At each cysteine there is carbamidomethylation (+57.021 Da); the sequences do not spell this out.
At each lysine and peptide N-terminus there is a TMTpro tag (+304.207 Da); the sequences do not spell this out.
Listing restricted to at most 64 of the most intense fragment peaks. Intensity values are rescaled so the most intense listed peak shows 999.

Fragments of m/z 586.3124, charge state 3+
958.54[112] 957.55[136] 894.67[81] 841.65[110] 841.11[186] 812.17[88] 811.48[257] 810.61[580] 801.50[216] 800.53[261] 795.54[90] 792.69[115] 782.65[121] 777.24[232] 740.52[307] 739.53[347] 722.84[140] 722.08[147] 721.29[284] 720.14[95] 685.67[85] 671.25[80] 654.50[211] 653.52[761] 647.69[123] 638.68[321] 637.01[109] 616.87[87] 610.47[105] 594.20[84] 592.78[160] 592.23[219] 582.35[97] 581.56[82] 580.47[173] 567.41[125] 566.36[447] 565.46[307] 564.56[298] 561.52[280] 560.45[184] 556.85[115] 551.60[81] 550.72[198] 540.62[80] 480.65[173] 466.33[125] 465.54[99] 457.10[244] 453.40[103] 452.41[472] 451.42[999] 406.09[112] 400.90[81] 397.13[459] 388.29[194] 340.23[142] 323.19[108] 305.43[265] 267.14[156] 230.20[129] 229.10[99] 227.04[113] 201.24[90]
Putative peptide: FWTAM(+15.99)FSDK - 0.99
Modifications: oxidation on M5
Elemental formula: C70[13C]14H123N13[15N]4O21S
Precursor error: +0.1 ppm
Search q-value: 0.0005
From protein: Phosphatidylinositol 4-kinase alpha (Pi4ka, E9Q3L2)
Protein positions: 1413-1421
Peak identities:
958.54[112](?) 957.55[136](b(5)) 894.67[81](?) 841.65[110](?) 841.11[186](?) 812.17[88](?) 811.48[257](b(4) 13C) 810.61[580](b(4)) 801.50[216](?) 800.53[261](y(4)) 795.54[90](?) 792.69[115](?) 782.65[121](?) 777.24[232](?) 740.52[307](?) 739.53[347](b(3)) 722.84[140](?) 722.08[147](?) 721.29[284](?) 720.14[95](?) 685.67[85](?) 671.25[80](?) 654.50[211](y(3) 13C) 653.52[761](y(3)) 647.69[123](?) 638.68[321](?) 637.01[109](?) 616.87[87](?) 610.47[105](a(2)) 594.20[84](?) 592.78[160](?) 592.23[219](?) 582.35[97](?) 581.56[82](?) 580.47[173](p-H2O+++) 567.41[125](y(2) 13C) 566.36[447](y(2)) 565.46[307](?) 564.56[298](?) 561.52[280](?) 560.45[184](y(7)++) 556.85[115](?) 551.60[81](?) 550.72[198](?) 540.62[80](?) 480.65[173](?) 466.33[125](?) 465.54[99](?) 457.10[244](?) 453.40[103](?) 452.41[472](?) 451.42[999](y(1)) 406.09[112](b(4)++) 400.90[81](y(4)++) 397.13[459](b(4)-H2O++) 388.29[194](?) 340.23[142](?) 323.19[108](?) 305.43[265](?) 267.14[156](?) 230.20[129](?) 229.10[99](?) 227.04[113](?) 201.24[90](?)

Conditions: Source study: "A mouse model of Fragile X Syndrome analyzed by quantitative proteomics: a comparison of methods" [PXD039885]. The sample material stems from Mus musculus. Recorded for this sample: material: cerebellum; tmt mix: wild type and Fmr1 knockout. Protease: trypsin. The spectra come from Orbitrap Eclipse, and fragmentation was by HCD. Fragment m/z values are accurate only to about 0.5.